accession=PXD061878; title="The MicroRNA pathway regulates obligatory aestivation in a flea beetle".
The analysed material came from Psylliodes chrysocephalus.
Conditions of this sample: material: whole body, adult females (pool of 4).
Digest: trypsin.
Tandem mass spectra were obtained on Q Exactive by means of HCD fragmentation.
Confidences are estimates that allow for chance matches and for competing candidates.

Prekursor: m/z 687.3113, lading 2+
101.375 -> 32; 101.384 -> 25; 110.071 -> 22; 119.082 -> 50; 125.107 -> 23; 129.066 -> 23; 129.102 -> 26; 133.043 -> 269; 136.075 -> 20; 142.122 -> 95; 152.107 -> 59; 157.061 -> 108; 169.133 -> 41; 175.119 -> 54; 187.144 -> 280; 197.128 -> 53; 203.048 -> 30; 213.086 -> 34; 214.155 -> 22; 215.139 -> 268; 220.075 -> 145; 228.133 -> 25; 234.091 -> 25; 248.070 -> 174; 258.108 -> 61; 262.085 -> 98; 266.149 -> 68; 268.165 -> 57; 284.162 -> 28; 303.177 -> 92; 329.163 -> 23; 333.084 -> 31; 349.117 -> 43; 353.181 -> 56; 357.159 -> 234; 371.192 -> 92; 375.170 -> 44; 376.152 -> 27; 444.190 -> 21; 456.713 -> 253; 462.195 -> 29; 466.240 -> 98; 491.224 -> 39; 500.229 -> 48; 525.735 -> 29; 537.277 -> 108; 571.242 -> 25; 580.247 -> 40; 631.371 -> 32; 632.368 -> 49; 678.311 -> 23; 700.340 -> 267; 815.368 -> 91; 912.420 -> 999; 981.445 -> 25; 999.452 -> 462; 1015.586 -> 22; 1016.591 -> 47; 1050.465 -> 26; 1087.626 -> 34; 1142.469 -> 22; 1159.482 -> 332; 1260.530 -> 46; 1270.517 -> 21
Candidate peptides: {"LTC[Carbamidomethyl]SPDYAYGAR": "99%"}
PTMs: carbamidomethylation on C3
Molecular formula: C59H88N16O20S
Monoisotopic mass: 1372.6082 Da
Mass error: -0.1 ppm
Bonds covered: 10 of 11
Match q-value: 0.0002
Protein: peptidylprolyl isomerase (PSYICH_LOCUS14535, A0A9P0DBT2)
Taxon: Psylliodes chrysocephalus
Stretches of unproven order: G10-A11
Fragment ions:
101.375 -> 32 unassigned; 101.384 -> 25 unassigned; 110.071 -> 22 unassigned; 119.082 -> 50 unassigned; 125.107 -> 23 unassigned; 129.066 -> 23 internal GA; 129.102 -> 26 unassigned; 133.043 -> 269 imm C(cam); 136.075 -> 20 imm Y; 142.122 -> 95 unassigned; 152.107 -> 59 unassigned; 157.061 -> 108 unassigned; 169.133 -> 41 unassigned; 175.119 -> 54 y1; 187.144 -> 280 a2; 197.128 -> 53 b2-H2O; 203.048 -> 30 unassigned; 213.086 -> 34 internal PD; 214.155 -> 22 unassigned; 215.139 -> 268 b2; 220.075 -> 145 internal C[Carbamidomethyl]S-CO; 228.133 -> 25 unassigned; 234.091 -> 25 internal TC[Carbamidomethyl]-CO; 248.070 -> 174 internal C[Carbamidomethyl]S; 258.108 -> 61 unassigned; 262.085 -> 98 internal TC[Carbamidomethyl]; 266.149 -> 68 unassigned; 268.165 -> 57 unassigned; 284.162 -> 28 unassigned; 303.177 -> 92 y3; 329.163 -> 23 unassigned; 333.084 -> 31 unassigned; 349.117 -> 43 internal TC[Carbamidomethyl]S; 353.181 -> 56 unassigned; 357.159 -> 234 b3-H2O; 371.192 -> 92 unassigned; 375.170 -> 44 b3; 376.152 -> 27 internal PDY; 444.190 -> 21 b4-H2O; 456.713 -> 253 y8++; 462.195 -> 29 unassigned; 466.240 -> 98 y4; 491.224 -> 39 y9-H2O++; 500.229 -> 48 y9++; 525.735 -> 29 unassigned; 537.277 -> 108 y5; 571.242 -> 25 y10-H2O++; 580.247 -> 40 y10++; 631.371 -> 32 unassigned; 632.368 -> 49 unassigned; 678.311 -> 23 p-H2O++; 700.340 -> 267 y6; 815.368 -> 91 y7; 912.420 -> 999 y8; 981.445 -> 25 y9-H2O; 999.452 -> 462 y9; 1015.586 -> 22 unassigned; 1016.591 -> 47 unassigned; 1050.465 -> 26 unassigned; 1087.626 -> 34 unassigned; 1142.469 -> 22 unassigned; 1159.482 -> 332 y10; 1260.530 -> 46 y11; 1270.517 -> 21 unassigned